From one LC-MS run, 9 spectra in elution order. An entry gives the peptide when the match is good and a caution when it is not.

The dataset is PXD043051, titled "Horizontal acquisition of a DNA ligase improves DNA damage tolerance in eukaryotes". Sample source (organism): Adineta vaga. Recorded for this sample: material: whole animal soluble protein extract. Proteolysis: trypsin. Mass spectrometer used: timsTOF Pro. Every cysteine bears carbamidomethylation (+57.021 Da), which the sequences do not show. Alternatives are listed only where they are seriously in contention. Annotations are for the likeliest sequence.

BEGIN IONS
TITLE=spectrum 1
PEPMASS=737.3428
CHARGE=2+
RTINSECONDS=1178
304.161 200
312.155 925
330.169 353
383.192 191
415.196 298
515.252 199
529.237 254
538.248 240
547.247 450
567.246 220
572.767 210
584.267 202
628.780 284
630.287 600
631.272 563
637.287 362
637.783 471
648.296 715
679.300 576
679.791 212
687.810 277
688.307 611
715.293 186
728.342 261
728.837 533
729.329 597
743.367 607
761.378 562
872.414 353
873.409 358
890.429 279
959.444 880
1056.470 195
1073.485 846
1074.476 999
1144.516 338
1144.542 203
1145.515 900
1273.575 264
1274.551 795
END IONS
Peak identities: 304.161: y2, 547.247: y4, 648.296: y5, 761.378: y6, 890.429: y7, 959.444: y8, 1073.485: y9, 1144.516: y10, 572.767: y10(2+), 1273.575: y11, 637.287: y11(2+), 687.810: y12(2+), 330.169: b3, 515.252: b5, 584.267: b6, 415.196: y3-18, 529.237: y4-18, 630.287: y5-18, 631.272: y5-17, 743.367: y6-18, 872.414: y7-18, 1056.470: y9-17, 628.780: y11-17(2+), 679.300: y12-17(2+), 312.155: b3-18, 383.192: b4-18, 567.246: b6-17, 728.342: precursor-18(2+), 728.837: precursor-17(2+), 637.783: y11(2+) isotope
Potential peptides: {"VTEANS[Dehydrated]ELTNEER": "uncertain, 45%", "VTEANSE[Dehydrated]LTNEER": "outside chance, 25%", "VTEANSELT[Dehydrated]NEER": "outside chance, 10%", "VTEANSELTNE[Dehydrated]ER": "outside chance, 5%"}

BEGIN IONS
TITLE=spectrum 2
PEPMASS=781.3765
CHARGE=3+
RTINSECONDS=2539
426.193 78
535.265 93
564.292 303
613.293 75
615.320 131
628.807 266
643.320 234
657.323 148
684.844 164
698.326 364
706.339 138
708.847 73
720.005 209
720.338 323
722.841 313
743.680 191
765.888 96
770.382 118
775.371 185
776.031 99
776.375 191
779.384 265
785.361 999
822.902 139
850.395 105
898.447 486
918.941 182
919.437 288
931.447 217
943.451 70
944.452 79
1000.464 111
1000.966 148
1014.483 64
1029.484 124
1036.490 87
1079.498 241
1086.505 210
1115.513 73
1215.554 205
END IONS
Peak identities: 535.265: y4, 698.326: y5, 785.361: y6, 898.447: y7, 1029.484: y8, 1086.505: y9, 1215.554: y10, 706.339: y12(2+), 770.382: y13(2+), 850.395: y14(2+), 918.941: y15(2+), 1000.464: y16(2+), 1079.498: y18(2+), 720.005: y18(3+), 743.680: y19(3+), 643.320: b6, 931.447: b8, 564.292: b10(2+), 628.807: b11(2+), 657.323: b12(2+), 722.841: b13(2+), 779.384: b14(2+), 822.902: b15(2+), 775.371: precursor-18(3+), 426.193: int HCK, 720.338: y18(3+) isotope, 919.437: y15(2+) isotope, 1000.966: y16(2+) isotope
Potential peptides: {"IASAYHCKPVEGMISYQMSR[Methyl]": "probable, 85%"}
Mods: methylation on R20; Residues the ladder does not order: S3-A4, P9-V10, Q17-R20

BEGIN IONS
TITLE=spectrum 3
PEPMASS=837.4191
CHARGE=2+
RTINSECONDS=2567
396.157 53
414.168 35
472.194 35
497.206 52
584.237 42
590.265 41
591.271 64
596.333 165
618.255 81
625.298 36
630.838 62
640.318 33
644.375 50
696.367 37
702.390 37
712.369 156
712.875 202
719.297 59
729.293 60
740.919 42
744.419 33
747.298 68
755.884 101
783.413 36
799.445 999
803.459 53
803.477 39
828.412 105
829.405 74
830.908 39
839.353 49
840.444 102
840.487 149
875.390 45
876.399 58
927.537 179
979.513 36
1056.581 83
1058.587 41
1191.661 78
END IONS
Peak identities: 702.390: y6, 799.445: y7, 927.537: y8, 1056.581: y9, 630.838: y11(2+), 712.369: y12(2+), 755.884: y13(2+), 414.168: b3, 618.255: b5, 747.298: b6, 875.390: b7, 396.157: b3-18, 729.293: b6-18, 590.265: a5, 828.412: precursor-18(2+), 497.206: int YGFE, 712.875: y12(2+) isotope
Potential peptides: {"YSYGFEKPSAIQQR": "secure, 99%"}
Mods: none; Cleavage: one end was not made by the enzyme; Residues the ladder does not order: G4-F5, S9-R14

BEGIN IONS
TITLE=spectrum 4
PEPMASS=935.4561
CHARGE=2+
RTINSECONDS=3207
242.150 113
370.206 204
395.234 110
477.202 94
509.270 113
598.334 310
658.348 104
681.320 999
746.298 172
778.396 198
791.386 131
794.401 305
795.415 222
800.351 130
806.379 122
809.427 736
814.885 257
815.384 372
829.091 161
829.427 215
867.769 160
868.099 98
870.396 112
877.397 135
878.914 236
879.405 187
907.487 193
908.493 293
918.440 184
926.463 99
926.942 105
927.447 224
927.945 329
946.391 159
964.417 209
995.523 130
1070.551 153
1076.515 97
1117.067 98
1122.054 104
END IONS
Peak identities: 395.234: y3, 509.270: y4, 681.320: y6, 794.401: y7, 907.487: y8, 1070.551: y9, 814.885: y14(2+), 878.914: y15(2+), 242.150: b2, 370.206: b3, 800.351: b7, 1076.515: b9, 806.379: y14-17(2+), 870.396: y15-17(2+), 946.391: b8-17, 926.463: precursor-18(2+), 926.942: precursor-17(2+), 815.384: y14(2+) isotope, 927.447: precursor-17(2+) isotope, 927.945: precursor-17(2+) 2nd isotope
Potential peptides: {"IQQNN[Deamidated]SNYLLGDNFTK": "uncertain, 40%", "IQQN[Deamidated]NSNYLLGDNFTK": "outside chance, 30%", "IQQNNSN[Deamidated]YLLGDNFTK": "outside chance, 25%"}

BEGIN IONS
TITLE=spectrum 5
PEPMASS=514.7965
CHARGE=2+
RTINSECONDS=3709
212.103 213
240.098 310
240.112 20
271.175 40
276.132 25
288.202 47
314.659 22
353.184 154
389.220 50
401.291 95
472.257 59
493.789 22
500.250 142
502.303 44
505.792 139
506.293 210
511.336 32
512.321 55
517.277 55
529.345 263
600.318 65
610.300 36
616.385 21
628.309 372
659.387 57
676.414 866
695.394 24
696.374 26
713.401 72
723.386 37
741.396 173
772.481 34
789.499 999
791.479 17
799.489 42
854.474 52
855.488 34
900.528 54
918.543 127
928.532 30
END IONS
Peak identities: 288.202: y2, 401.291: y3, 529.345: y4, 676.414: y5, 789.499: y6, 900.528: y7, 240.098: b2, 353.184: b3, 500.250: b4, 628.309: b5, 741.396: b6, 854.474: b7, 271.175: y2-17, 511.336: y4-18, 512.321: y4-17, 659.387: y5-17, 610.300: b5-18, 723.386: b6-18, 212.103: a2, 472.257: a4, 600.318: a5, 713.401: a6, 505.792: precursor-18(2+), 276.132: int FQ, 389.220: int IFQ, 502.303: int IFQL
Potential peptides: {"QE[Dehydrated]IFQLLR": "favoured, 70%"}

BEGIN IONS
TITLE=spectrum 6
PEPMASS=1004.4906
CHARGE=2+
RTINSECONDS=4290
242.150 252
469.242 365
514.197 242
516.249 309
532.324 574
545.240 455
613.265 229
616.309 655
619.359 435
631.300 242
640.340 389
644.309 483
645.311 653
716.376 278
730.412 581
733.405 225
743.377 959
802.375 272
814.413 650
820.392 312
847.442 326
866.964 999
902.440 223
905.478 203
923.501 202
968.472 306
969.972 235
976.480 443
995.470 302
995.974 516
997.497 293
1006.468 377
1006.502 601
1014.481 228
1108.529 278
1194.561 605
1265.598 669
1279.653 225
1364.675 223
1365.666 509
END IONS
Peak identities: 532.324: y4, 619.359: y5, 733.405: y6, 847.442: y7, 976.480: y8, 1194.561: y10, 1265.598: y11, 1364.675: y12, 242.150: b2, 545.240: b5, 644.309: b6, 743.377: b7, 814.413: b8, 716.376: y6-17, 1014.481: b10-18, 616.309: a6, 995.974: precursor-17(2+)
Potential peptides: {"LQN[Deamidated]GMVVASMENNSPIFR": "probable, 95%"}
Mods: deamidation on N3; Residues the ladder does not order: L1-Q2, N3-M5, S9-M10, P15-R18

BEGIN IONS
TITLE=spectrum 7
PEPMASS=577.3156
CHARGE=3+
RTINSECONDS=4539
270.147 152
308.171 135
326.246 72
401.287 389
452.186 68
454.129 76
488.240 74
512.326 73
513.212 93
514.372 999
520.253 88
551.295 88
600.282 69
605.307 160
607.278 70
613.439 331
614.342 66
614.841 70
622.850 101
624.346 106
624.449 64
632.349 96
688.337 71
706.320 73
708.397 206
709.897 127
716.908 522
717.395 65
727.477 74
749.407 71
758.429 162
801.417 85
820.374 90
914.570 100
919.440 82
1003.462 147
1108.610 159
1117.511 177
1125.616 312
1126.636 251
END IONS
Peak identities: 401.287: y3, 514.372: y4, 613.439: y5, 727.477: y6, 716.908: y12(2+), 605.307: b6, 1003.462: b9, 1117.511: b10, 1108.610: y9-17, 622.850: y10-18(2+), 708.397: y12-17(2+), 600.282: b11-17(2+), 270.147: a3, 308.171: int VAH, 326.246: int VIL, 513.212: int PDWN
Potential peptides: {"DT[Dehydrated]VVAHPDWNVILLR": "outside chance, 25%", "D[Dehydrated]TVVAHPDWNVILLR": "outside chance, 15%"}

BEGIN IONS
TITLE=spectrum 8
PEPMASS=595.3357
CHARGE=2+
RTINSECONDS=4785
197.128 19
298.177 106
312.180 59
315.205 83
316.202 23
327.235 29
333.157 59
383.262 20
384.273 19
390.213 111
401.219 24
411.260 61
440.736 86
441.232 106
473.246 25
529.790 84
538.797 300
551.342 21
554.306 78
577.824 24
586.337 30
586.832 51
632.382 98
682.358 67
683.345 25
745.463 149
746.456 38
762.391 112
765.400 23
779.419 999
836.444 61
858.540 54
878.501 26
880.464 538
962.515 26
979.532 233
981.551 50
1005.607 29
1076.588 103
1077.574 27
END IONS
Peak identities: 312.180: y2, 554.306: y4, 682.358: y5, 779.419: y6, 390.213: y6(2+), 880.464: y7, 440.736: y7(2+), 979.532: y8, 1076.588: y9, 538.797: y9(2+), 411.260: b4, 878.501: b8, 762.391: y6-17, 962.515: y8-17, 529.790: y9-18(2+), 586.337: precursor-18(2+), 586.832: precursor-17(2+), 197.128: int PV, 298.177: int PVT
Potential peptides: {"LPVTPQIEHR": "secure, 99%"}
Mods: none; Cleavage: one end was not made by the enzyme; Residues the ladder does not order: I7-E8, H9-R10

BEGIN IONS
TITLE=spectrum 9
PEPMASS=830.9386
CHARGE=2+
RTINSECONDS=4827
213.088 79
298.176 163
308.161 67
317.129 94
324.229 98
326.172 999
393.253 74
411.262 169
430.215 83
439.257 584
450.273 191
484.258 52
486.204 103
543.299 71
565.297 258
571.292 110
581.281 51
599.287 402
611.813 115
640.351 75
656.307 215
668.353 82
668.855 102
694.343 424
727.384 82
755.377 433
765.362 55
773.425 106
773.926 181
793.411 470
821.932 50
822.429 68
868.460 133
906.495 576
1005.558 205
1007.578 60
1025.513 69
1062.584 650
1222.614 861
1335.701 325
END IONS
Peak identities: -
Potential peptides: unassigned